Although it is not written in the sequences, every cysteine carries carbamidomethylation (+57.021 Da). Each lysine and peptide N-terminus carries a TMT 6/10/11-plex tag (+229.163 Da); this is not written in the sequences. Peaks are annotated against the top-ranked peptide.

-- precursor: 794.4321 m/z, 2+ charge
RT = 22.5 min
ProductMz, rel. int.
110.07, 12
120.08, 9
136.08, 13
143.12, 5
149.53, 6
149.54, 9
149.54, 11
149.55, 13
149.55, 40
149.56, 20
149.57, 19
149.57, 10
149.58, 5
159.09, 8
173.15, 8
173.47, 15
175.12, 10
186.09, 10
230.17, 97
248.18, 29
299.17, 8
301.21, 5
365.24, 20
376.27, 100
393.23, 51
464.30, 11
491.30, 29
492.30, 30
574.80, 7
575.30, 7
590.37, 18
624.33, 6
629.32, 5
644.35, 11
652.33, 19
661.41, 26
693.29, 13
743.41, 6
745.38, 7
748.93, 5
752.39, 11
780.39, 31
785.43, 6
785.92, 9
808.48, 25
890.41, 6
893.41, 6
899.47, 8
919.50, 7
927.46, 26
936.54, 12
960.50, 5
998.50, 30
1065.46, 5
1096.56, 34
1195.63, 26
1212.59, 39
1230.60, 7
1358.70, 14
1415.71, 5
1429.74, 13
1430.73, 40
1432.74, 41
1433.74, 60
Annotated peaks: y1 +K at 376.27; y2 +D at 491.30; y3 +V at 590.37; y4 +A at 661.41; y5 +F at 808.48; y6 +Q at 936.54; y7 +C at 1096.56; y8 +V at 1195.63; b1 +Y at 393.23; b2 +V at 492.30; b3 +C at 652.33; b4 +Q at 780.39; b5 +F at 927.46; b6 +A at 998.50; b8 +VD at 1212.59; y6-NH3 at 919.50; a1 at 365.24; a2 at 464.30; a3 at 624.33; a4 at 752.39; a5 at 899.47; prec-H2O++ at 785.43; prec-NH3++ at 785.92; immonium F at 120.08; immonium Y at 136.08; intact tag at 230.17
Leading candidate: YVCQFAVDK
Confidence: near certain, 99%
Chemical formula: C67[13C]8H116N14[15N]2O19S; Calculated mass: 1586.8532 Da; Mass error: -2.3 ppm; Cleavages seen: 8 of 8; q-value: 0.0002; Source protein: DNA-(Apurinic or apyrimidinic site) lyase-like protein (CTHT_0043920, G0S8Y8); Protein positions: 171-179; Taxon: Chaetomium thermophilum

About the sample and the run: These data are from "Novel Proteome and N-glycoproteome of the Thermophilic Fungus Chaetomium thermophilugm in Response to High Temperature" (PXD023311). Derived from Thermochaetoides thermophila. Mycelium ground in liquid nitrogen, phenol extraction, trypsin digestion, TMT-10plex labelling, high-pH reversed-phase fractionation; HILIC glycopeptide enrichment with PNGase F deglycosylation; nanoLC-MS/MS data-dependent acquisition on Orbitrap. Sample conditions: strain: CGMCC 3.17990; material: mycelium; medium: CCM medium; time: 3 days growth; temperature: 30, 50 and 55 °C mixed in one TMT set; fraction: 10. Protein cleavage by trypsin. Acquisition details: instrument Q Exactive Plus, fragmentation HCD.